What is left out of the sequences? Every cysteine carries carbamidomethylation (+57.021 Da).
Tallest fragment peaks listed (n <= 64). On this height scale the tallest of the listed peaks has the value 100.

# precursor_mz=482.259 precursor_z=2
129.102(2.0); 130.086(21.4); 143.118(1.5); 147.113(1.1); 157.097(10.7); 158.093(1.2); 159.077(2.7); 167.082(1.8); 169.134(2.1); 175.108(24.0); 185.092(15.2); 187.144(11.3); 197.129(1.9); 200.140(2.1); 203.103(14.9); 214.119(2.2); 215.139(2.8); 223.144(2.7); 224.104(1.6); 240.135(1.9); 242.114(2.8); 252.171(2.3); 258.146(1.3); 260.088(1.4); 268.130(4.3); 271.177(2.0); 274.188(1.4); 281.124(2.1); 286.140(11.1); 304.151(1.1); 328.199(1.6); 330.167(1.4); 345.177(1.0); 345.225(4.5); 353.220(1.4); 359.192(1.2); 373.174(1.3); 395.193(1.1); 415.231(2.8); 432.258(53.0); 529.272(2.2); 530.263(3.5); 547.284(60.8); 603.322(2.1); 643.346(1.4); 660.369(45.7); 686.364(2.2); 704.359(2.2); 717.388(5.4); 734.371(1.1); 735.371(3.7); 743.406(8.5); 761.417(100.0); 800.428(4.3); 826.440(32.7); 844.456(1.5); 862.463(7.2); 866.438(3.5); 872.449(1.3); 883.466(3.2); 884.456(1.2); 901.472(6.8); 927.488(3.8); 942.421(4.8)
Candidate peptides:
* TTTLDSGLR | 99%
Modifications: none; Chemical formula: C39H70N12O16; Intensity explained: 72%; Backbone bonds with an ion: 6 of 8; Measured neutral mass: 962.503 Da
Explained peaks:
158.093  y1-NH3
175.108  a2
185.092  b2-H2O
187.144  internal TL-CO
197.129  internal TL-H2O
203.103  b2
215.139  internal TL
240.135  internal SGL-H2O
258.146  internal SGL
260.088  internal DSG
271.177  y2-NH3
286.140  b3-H2O
304.151  b3
328.199  y3-NH3
330.167  internal TLD
345.225  y3
373.174  internal LDSG
415.231  y4-NH3
432.258  y4
529.272  y5-H2O
530.263  y5-NH3
547.284  y5
643.346  y6-NH3
660.369  y6
743.406  y7-H2O
761.417  y7
844.456  y8-H2O
862.463  y8

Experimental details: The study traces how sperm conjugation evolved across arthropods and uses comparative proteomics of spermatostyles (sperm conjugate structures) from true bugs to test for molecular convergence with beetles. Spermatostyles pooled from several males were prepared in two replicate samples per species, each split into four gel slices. Experimental condition: organism: Cuerna striata; material: spermatostyles (pooled from several males); extract: SDS-PAGE gel slice, in-gel tryptic digest; fraction: gel slice 4. Digestion: trypsin. The data come from Orbitrap Fusion Lumos.